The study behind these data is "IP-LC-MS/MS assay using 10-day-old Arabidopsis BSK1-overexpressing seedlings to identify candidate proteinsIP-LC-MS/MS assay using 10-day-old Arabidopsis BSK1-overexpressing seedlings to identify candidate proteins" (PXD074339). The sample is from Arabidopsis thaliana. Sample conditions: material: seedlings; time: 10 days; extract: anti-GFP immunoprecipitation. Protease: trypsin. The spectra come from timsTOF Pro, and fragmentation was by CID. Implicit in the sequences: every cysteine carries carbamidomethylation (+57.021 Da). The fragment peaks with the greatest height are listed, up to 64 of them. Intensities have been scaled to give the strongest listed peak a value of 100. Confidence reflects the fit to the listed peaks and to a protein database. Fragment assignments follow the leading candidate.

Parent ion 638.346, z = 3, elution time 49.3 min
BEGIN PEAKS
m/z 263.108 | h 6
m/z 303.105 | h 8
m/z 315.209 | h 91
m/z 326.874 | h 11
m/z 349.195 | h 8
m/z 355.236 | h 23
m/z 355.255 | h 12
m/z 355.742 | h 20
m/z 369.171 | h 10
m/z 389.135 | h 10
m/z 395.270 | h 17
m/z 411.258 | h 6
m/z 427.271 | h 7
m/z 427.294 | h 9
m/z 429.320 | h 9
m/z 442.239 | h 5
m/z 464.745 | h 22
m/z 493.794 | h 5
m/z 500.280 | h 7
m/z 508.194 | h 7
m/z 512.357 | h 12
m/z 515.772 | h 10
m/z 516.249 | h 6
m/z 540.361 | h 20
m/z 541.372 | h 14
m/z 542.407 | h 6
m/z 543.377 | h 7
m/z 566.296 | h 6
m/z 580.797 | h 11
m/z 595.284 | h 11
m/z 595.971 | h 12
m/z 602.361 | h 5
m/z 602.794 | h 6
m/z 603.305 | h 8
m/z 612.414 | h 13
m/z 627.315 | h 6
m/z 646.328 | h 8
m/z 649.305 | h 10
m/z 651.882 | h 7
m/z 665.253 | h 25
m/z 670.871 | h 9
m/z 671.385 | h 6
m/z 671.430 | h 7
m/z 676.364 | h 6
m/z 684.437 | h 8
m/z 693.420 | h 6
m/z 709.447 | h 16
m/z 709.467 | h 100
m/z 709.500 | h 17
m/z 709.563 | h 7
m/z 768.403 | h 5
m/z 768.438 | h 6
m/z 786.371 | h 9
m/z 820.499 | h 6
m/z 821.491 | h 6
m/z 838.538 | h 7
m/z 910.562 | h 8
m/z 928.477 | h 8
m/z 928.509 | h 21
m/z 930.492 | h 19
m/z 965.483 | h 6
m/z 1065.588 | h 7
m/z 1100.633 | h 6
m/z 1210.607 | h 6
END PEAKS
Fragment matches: 315.209: y3 +PAK | 541.372: y5 +LI | 612.414: y6 +A | 709.467: y7 +P | 355.236: y7++ | 427.271: b4 | 540.361: b5 +L | 928.477: b9 | 464.745: b9++ | 602.794: b11++ +FE | 411.258: y4-NH3 | 820.499: y8-H2O | 821.491: y8-NH3 | 512.357: a5 | 389.135: internal-SGED | 395.270: internal-PALI
Proposed peptides:
1) KANLLSGEDFEPALIPAK | 90%
PTMs: none | Formula: C87H141N21O27 | Calculated mass: 1912.0306 Da | Matched intensity: 45% | Backbone bonds with an ion: 7 of 17 | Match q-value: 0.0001 | Precursor neutral mass: 1912.016 Da